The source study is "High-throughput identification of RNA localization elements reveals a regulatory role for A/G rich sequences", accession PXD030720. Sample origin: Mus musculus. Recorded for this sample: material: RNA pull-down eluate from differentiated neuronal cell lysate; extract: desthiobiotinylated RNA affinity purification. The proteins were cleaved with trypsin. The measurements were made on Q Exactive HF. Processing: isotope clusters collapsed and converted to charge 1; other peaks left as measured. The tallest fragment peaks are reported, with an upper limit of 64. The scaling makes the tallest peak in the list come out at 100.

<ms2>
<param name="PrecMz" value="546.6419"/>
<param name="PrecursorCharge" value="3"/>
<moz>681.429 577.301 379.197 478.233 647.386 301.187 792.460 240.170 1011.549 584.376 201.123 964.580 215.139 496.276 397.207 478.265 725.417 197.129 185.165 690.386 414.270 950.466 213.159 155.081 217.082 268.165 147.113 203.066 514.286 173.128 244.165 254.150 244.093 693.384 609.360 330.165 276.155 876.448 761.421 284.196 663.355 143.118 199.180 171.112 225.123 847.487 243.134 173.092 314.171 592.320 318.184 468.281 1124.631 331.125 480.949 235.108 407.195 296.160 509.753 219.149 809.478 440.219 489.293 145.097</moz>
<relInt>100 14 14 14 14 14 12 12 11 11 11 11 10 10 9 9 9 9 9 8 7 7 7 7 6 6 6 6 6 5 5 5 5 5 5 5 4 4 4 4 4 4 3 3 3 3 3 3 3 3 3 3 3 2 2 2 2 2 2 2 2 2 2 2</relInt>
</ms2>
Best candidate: ELATVLSDQPGLLGPK
Probability correct: 99%
Modified residues: none | Calculated monoisotopic mass: 1636.9036 Da | Share of listed intensity explained: 61% | Bond coverage: 10 of 15 | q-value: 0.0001 | Source protein: Nck-associated protein 1 (Nckap1, P28660) | Measured neutral mass: 1636.904 Da | Order not shown by the fragments: E1-L2, T4-V5, S7-Q9, G11-L12
Annotation: y_1+ +K at 147.113; y_2+ +P at 244.165; y_3+ +G at 301.187; y_4+ +L at 414.270; y_6+ +GL at 584.376; y_7+ +P at 681.429; y_10+ +SDQ at 1011.549; y_11+ +L at 1124.631; b_2+ +EL at 243.134; b_3+ +A at 314.171; b_5+ +TV at 514.286; y_8-NH3+ at 792.460; b_2-H2O+ at 225.123; b_3-H2O+ at 296.160; b_4-H2O+ at 397.207; b_5-H2O+ at 496.276; b_6-H2O+ at 609.360; a_2+ at 215.139; internal GL-CO at 143.118; internal AT-CO at 145.097; internal PG at 155.081; internal GL at 171.112; internal AT at 173.092; internal TV-CO at 173.128; internal VL-CO at 185.165; internal TV at 201.123; internal SD at 203.066; internal VL at 213.159; internal DQ at 244.093; internal PGL at 268.165; internal GLL at 284.196; internal SDQ at 331.125